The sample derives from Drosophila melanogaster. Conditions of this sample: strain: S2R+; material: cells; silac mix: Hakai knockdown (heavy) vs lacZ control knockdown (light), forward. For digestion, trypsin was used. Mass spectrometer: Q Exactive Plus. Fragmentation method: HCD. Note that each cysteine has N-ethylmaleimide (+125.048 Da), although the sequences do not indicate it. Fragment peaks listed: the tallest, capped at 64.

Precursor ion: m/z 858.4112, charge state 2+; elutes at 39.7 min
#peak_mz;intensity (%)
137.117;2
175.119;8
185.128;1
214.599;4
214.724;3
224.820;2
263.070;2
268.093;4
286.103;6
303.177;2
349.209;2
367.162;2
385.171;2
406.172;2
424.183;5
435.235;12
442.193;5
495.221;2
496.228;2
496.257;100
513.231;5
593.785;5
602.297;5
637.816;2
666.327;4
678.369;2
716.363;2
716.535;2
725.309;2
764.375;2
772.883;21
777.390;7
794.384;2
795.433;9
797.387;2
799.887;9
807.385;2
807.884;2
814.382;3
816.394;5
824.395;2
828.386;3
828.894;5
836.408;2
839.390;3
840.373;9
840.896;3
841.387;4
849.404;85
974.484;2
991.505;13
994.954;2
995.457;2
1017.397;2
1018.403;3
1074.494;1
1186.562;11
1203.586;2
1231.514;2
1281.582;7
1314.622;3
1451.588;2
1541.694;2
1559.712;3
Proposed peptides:
  [+42.0106]-ENVGAPDGQQSRPYR [likely]
Observed mass: 1714.808 Da
Interpreted peaks: y1+ (175.119); y3+ (435.235); y5+ (678.369); y8+ (991.505); y8++ (496.257); y10+ (1203.586); y10++ (602.297); y11++ (637.816); y12++ (666.327); y14++ (772.883); b2+ (286.103); b3+ (385.171); b4+ (442.193); b5+ (513.231); b7+ (725.309); b12+ (1281.582); b14+ (1541.694); y8-NH3+ (974.484); y10-NH3+ (1186.562); y10-NH3++ (593.785); y12-NH3+ (1314.622); y14-NH3++ (764.375); b2-H2O+ (268.093); b3-H2O+ (367.162); b4-H2O+ (424.183); b5-H2O+ (495.221); parent-H2O++ (849.404)